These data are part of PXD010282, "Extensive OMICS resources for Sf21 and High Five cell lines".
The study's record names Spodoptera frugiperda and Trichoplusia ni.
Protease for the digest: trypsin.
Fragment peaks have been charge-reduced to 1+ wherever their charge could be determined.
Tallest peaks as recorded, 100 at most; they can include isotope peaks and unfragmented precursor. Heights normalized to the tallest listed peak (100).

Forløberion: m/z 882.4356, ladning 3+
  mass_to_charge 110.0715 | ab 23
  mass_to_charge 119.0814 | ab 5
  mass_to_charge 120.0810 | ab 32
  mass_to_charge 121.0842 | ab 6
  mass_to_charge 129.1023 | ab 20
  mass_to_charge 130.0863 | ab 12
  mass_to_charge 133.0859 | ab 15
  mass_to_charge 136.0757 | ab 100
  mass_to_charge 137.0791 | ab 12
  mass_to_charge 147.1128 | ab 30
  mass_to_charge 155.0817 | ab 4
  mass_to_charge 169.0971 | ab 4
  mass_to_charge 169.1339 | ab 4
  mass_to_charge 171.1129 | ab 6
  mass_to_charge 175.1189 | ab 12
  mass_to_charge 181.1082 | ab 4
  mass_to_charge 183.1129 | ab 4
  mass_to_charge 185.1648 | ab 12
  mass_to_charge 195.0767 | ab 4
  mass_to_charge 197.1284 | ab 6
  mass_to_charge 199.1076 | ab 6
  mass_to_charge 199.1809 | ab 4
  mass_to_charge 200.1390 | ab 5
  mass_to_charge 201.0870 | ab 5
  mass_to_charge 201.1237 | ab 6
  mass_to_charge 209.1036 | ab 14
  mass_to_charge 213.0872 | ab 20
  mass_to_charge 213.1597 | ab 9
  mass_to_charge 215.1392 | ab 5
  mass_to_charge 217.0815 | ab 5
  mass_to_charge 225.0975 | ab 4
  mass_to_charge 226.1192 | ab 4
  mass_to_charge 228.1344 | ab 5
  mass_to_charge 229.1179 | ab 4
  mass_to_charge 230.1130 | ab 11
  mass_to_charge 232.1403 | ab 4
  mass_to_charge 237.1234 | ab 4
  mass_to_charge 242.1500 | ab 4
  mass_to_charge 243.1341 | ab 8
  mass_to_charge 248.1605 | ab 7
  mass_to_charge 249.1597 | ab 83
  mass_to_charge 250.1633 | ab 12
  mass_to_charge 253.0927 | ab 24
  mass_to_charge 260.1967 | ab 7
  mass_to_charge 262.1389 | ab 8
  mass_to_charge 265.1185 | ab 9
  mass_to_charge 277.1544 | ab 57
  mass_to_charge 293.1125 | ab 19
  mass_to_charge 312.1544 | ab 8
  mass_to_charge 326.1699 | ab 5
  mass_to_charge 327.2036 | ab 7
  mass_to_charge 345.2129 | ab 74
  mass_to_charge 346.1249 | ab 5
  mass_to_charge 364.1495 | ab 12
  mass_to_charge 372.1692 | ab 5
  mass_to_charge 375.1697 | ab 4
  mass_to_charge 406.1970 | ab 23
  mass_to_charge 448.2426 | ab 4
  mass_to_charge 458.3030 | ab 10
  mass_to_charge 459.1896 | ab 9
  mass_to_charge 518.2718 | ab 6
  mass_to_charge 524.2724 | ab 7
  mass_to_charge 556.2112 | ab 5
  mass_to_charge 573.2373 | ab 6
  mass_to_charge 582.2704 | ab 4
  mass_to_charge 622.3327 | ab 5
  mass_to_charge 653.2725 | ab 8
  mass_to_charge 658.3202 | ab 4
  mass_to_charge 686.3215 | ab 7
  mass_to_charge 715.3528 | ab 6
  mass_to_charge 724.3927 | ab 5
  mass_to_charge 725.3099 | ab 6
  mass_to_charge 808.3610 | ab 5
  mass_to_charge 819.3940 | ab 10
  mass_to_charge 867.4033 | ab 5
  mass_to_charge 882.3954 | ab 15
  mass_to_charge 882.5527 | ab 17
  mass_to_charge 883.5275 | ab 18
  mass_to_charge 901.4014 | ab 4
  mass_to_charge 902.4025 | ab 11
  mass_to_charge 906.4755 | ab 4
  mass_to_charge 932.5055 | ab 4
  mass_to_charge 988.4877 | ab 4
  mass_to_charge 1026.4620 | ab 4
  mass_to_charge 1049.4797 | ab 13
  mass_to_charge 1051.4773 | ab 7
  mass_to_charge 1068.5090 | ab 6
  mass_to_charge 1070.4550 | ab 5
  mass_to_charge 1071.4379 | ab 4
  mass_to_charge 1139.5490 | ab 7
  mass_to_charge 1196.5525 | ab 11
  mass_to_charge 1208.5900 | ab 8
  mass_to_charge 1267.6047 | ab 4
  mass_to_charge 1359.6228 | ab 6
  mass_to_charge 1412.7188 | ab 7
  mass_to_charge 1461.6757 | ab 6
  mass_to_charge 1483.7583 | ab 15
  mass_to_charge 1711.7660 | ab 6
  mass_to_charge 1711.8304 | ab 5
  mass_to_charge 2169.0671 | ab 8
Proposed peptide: IYEAPDVM(+15.99)NLAQW(+31.99)TLQHEIPTK - 80%
Fragment ions:
m/z 147.1128: y1
m/z 248.1605: y2
m/z 345.2129: y3
m/z 724.3927: y6
m/z 1412.7188: y11
m/z 1483.7583: y12
m/z 2169.0671: y18
m/z 277.1544: b2
m/z 406.1970: b3
m/z 129.1023: y1-H2O
m/z 130.0863: y1-NH3
m/z 327.2036: y3-H2O
m/z 249.1597: a2
m/z 169.0971: int. AP
m/z 171.1129: int. PT-CO
m/z 197.1284: int. TL-H2O
m/z 199.1076: int. PT
m/z 200.1390: int. NL-CO
m/z 201.0870: int. EA
m/z 213.0872: int. PD
m/z 215.1392: int. TL
m/z 228.1344: int. NL
m/z 242.1500: int. LQ
m/z 243.1341: int. EI
m/z 265.1185: int. YE-CO
m/z 293.1125: int. YE
m/z 312.1544: int. PDV
m/z 364.1495: int. YEA
m/z 375.1697: int. M(+15.99)NL
m/z 459.1896: int. PDVM(+15.99)
m/z 573.2373: int. PDVM(+15.99)N
m/z 686.3215: int. PDVM(+15.99)NL
m/z 110.0715: H immonium
m/z 136.0757: Y immonium
m/z 137.0791: Y immonium iso1
m/z 250.1633: a2 iso1